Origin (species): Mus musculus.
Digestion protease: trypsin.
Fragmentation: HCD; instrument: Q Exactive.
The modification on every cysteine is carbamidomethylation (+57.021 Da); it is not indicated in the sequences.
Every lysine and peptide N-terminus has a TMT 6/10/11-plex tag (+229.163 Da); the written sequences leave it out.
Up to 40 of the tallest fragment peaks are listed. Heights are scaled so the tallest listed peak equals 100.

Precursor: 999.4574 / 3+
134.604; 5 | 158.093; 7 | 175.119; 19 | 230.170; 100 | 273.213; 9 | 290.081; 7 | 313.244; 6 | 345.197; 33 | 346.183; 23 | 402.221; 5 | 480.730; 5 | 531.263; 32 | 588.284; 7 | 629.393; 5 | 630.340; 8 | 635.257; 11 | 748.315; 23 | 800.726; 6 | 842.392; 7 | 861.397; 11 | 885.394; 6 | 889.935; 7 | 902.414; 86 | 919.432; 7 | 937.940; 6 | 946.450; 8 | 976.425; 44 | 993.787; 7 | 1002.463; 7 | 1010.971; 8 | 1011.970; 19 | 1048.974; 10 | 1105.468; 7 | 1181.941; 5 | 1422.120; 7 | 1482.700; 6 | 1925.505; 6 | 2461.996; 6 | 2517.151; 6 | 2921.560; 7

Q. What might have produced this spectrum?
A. DGEGCIDENECQTKPGICENGR [firm, 99%]

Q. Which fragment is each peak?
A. y1-NH3 158.093, y1 175.119, intact tag 230.170, EC internal 290.081, b1 345.197, y3 346.183, b2 402.221, b3 531.263, b4 588.284, y9^2 630.340, y5 635.257, b5 748.315, b6 861.397, y8-NH3 885.394, y8 902.414, y14-NH3^2 937.940, y14^2 946.450, b7 976.425, p-NH3^3 993.787, y15-NH3^2 1002.463, y15^2 1010.971, b8 1105.468

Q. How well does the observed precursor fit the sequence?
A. The computed m/z is 999.4565; the error is therefore +0.9 ppm.

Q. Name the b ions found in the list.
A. b1, b2, b3, b4, b5, b6, b7 and b8.

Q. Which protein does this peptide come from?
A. Fibrillin-1 (Fbn1, Q61554), residues 2287 to 2308.